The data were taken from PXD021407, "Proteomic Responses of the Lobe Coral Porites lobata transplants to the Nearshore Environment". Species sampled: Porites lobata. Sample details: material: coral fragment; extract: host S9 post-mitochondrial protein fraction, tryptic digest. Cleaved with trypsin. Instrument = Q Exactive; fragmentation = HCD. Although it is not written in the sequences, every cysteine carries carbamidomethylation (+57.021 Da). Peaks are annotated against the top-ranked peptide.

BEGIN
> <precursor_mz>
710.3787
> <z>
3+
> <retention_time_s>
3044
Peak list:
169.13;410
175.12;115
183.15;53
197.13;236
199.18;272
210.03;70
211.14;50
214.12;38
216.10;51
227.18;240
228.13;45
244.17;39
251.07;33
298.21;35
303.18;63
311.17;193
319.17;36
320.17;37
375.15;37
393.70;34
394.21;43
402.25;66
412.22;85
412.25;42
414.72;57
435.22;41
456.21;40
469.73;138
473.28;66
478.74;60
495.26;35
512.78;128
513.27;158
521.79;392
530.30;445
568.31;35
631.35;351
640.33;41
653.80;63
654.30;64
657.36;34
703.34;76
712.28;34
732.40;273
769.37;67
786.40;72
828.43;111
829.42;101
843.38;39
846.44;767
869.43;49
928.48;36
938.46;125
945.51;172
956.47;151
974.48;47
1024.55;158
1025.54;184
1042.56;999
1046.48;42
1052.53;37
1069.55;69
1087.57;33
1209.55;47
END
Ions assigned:
m/z 175.12: y1 +R
m/z 303.18: y2 +Q
m/z 402.25: y3 +V
m/z 473.28: y4 +A
m/z 530.30: y5 +G
m/z 631.35: y6 +T
m/z 732.40: y7 +T
m/z 846.44: y8 +N
m/z 945.51: y9 +V
m/z 1042.56: y10 +P
m/z 521.79: y10++
m/z 227.18: b2 +LL
m/z 298.21: b3 +A
m/z 412.25: b4 +N
m/z 657.36: b7 +SSA
m/z 786.40: b8 +E
m/z 974.48: b10 +TS
m/z 1087.57: b11 +L
m/z 513.27: y5-NH3
m/z 828.43: y8-H2O
m/z 829.42: y8-NH3
m/z 414.72: y8-H2O++
m/z 928.48: y9-NH3
m/z 1024.55: y10-H2O
m/z 1025.54: y10-NH3
m/z 512.78: y10-H2O++
m/z 568.31: b6-H2O
m/z 640.33: b7-NH3
m/z 769.37: b8-NH3
m/z 869.43: b9-H2O
m/z 956.47: b10-H2O
m/z 1069.55: b11-H2O
m/z 199.18: a2
m/z 169.13: internal-PV-CO
m/z 183.15: internal-LP-CO
m/z 197.13: internal-PV
m/z 211.14: internal-LP
m/z 214.12: internal-VN
m/z 216.10: internal-NT
m/z 228.13: internal-VQ
m/z 311.17: internal-PVN
m/z 375.15: internal-SSAE
m/z 412.22: internal-PVNT
Sequences that fit: {"LLANSSAETSLPVNTTGAVQR": 0.99}
Modifications: none
Elemental formula: C89H153N27O33
Intensity explained: 86%
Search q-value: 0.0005
Organism: Porites lobata
Peptide ends: one end was not made by the enzyme
Residues whose order the peaks leave open: S5-A7, T9-S10